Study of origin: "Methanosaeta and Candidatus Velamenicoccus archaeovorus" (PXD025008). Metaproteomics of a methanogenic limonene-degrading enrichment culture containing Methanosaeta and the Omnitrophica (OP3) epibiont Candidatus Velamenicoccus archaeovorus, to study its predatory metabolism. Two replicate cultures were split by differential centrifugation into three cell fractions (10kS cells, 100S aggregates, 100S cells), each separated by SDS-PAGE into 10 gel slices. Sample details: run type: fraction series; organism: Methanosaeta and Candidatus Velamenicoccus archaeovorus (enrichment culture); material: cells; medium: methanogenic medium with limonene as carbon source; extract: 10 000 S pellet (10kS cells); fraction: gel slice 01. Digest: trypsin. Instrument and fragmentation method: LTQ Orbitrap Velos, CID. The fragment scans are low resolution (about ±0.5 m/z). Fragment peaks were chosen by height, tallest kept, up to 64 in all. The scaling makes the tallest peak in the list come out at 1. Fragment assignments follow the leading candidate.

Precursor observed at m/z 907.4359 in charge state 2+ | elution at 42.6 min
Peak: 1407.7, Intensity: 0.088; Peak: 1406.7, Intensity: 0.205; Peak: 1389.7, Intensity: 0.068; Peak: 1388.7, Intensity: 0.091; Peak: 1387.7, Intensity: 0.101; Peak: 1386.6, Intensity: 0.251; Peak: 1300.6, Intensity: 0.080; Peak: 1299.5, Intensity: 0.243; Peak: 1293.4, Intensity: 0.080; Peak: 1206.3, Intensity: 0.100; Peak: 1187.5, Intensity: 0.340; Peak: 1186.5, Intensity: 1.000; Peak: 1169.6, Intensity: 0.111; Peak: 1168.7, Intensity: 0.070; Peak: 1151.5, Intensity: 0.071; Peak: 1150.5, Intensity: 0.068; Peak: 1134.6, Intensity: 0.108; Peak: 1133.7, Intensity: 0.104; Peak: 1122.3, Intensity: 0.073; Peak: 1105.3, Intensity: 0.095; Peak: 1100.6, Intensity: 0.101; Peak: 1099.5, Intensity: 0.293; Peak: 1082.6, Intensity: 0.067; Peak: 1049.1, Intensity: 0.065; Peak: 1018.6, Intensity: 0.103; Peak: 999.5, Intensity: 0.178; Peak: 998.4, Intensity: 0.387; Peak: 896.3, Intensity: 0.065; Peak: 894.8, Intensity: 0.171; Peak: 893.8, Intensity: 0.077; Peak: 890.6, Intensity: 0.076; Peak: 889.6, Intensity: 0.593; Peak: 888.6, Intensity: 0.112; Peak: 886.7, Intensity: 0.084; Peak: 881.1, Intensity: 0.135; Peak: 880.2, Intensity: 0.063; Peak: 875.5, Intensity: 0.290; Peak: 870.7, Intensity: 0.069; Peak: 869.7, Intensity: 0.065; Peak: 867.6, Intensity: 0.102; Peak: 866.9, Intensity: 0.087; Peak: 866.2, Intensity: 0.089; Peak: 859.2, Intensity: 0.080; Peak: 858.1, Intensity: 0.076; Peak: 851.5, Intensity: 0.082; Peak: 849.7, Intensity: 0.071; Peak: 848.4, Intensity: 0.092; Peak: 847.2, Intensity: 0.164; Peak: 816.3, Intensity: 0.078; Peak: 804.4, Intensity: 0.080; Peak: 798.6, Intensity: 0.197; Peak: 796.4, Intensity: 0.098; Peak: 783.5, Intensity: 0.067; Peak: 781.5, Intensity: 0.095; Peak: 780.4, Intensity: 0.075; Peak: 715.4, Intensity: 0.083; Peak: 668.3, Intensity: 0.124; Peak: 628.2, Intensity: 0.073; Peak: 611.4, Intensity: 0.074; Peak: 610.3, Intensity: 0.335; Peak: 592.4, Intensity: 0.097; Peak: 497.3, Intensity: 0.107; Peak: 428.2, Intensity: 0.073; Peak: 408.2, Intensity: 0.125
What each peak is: y(3)+ +M[Oxidation]NK at 408.2, y(5)+ +M[Oxidation]I at 668.3, y(6)+ +Q at 796.4, y(8)+ +SD at 998.4, y(9)+ +T at 1099.5, y(10)+ +S at 1186.5, y(11)+ +I at 1299.5, y(12)+ +S at 1386.6, b(4)+ at 428.2, b(6)+ +SI at 628.2, b(7)+ +S at 715.4, b(8)+ +T at 816.3, b(10)+ +SD at 1018.6, b(13)+ +QM[Oxidation]I at 1406.7, b(5)-H2O+ at 497.3, b(6)-H2O+ at 610.3, y(8)+ isotope at 999.5, y(9)+ isotope at 1100.6, y(10)+ isotope at 1187.5, y(11)+ isotope at 1300.6, y(12)+ isotope at 1387.7, b(13)+ isotope at 1407.7
Assignment: SLNLSISTSDQM[Oxidation]IM[Oxidation]NK
Estimated confidence: 99%
Next best: none
Elemental formula: C73H128N20O29S2
Bond coverage: 8 of 15
Order not shown by the fragments: S1-L4, S9-D10, M12-I13, M14-K16